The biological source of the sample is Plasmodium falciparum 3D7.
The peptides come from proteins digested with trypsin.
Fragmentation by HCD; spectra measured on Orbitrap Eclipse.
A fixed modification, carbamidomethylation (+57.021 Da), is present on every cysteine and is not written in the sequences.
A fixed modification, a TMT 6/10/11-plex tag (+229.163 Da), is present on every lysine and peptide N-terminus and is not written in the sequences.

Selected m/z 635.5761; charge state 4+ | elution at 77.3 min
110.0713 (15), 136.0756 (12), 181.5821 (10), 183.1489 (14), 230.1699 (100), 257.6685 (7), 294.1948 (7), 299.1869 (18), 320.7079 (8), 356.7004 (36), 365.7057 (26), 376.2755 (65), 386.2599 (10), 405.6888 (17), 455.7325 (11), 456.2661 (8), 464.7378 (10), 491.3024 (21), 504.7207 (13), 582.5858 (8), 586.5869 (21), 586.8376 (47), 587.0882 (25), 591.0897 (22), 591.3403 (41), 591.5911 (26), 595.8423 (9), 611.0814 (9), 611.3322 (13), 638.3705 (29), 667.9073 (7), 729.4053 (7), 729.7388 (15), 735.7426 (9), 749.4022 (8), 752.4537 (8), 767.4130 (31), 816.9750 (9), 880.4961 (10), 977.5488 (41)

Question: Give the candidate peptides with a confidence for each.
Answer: QRT[Phospho]DES[Phospho]VKPIEFDK
How sure: very high

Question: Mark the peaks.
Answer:
tag ion 230.17
b2^2+ 257.67
b3-98^2+ 299.19
b4-98^2+ 356.70
y1 376.28
b4^2+ 405.69
y2 491.30
b6-98^2+ 504.72
parent-98^4+ 611.08
parent-98^4+ 13C 611.33
y3 638.37
y7^2+ 667.91
y4-18 749.40
y4 767.41
y5 880.50
y6 977.55

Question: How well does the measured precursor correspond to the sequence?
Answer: Calc. m/z 635.5758, error +0.5 ppm.

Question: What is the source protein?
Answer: E1 ubiquitin-activating enzyme (PF3D7_1225800, Q8I5F9), residues 11 to 24.

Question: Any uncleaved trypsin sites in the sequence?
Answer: The peptide has 1, after R2.